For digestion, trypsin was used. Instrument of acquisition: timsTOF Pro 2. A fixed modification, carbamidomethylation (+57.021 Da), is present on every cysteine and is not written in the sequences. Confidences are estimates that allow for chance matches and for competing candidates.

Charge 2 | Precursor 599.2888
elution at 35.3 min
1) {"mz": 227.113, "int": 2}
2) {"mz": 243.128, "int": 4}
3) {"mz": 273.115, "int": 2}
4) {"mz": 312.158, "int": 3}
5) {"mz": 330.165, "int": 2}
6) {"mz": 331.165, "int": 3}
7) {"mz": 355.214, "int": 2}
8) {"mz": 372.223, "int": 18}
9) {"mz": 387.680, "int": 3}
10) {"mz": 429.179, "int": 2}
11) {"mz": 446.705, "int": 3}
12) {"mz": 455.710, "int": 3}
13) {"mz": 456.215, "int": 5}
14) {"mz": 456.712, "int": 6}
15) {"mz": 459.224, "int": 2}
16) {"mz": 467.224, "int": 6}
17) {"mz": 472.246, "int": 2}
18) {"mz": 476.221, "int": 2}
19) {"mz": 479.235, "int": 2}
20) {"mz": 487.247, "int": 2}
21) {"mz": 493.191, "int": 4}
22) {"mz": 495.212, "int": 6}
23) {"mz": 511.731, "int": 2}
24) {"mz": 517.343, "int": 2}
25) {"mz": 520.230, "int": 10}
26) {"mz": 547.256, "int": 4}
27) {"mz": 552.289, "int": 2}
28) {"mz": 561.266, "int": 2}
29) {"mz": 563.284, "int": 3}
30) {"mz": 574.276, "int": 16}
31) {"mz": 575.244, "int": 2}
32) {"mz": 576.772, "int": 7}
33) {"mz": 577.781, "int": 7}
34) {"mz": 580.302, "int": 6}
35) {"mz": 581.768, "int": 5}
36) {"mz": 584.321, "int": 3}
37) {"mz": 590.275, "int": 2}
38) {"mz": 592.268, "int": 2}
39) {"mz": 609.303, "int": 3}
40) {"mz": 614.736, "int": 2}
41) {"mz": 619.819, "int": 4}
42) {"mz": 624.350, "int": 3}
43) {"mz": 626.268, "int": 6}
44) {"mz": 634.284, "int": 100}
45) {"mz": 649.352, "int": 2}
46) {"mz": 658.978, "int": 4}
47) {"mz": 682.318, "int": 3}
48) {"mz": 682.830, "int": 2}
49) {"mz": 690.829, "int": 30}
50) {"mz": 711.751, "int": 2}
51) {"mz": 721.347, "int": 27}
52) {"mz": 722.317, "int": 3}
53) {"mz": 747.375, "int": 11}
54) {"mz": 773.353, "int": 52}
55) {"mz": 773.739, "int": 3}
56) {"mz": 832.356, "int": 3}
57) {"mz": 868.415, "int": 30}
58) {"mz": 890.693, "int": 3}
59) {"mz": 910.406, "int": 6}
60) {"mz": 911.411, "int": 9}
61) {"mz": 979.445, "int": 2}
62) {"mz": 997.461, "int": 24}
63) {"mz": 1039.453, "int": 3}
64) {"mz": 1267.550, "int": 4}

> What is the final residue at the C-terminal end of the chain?
It is lysine (K).

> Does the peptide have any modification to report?
No, there is none to report.

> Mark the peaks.
312.158 b3-H2O
330.165 b3
372.223 y3
459.224 b4-H2O
487.247 y4
547.256 y9-NH3^2
574.276 y5
590.275 precursor-H2O^2
721.347 y6
868.415 y7
979.445 y8-H2O
997.461 y8

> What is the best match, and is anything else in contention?
  SLEFFSDPQK (99%)

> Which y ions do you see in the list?
y3, y4, y5, y6, y7 and y8.